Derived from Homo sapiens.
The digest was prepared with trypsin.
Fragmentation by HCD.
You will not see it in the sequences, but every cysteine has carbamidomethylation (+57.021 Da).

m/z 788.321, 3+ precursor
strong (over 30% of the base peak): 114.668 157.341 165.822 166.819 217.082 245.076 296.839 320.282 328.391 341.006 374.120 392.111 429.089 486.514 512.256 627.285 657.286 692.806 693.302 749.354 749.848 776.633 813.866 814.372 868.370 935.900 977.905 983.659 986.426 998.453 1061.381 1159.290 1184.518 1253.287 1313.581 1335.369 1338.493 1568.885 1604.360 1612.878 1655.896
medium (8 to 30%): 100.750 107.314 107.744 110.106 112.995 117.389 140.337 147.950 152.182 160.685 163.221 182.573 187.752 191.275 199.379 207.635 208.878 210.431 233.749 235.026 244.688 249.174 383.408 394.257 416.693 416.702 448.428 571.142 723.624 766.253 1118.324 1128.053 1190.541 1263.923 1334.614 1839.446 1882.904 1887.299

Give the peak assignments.
512.256	y4
627.285	y5
998.453	y8
1184.518	y10
1313.581	y11
657.286	y11++
692.806	y12++
749.354	y13++
813.866	y14++
935.900	y16++
986.426	y17++
245.076	b2
392.111	b3
977.905	y17-NH3++
217.082	a2
374.120	internal DEE
814.372	y14++ isotope

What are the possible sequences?
DEM[+15.9949]TDEELAEGEEEIDHAER
Estimated probability: 99%
Close rivals: none found

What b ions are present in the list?
b2 and b3.

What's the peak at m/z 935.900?
Peak at m/z 935.900, assigned y16++: the last 16 residues (DEELAEGEEEIDHAER), charge 2+.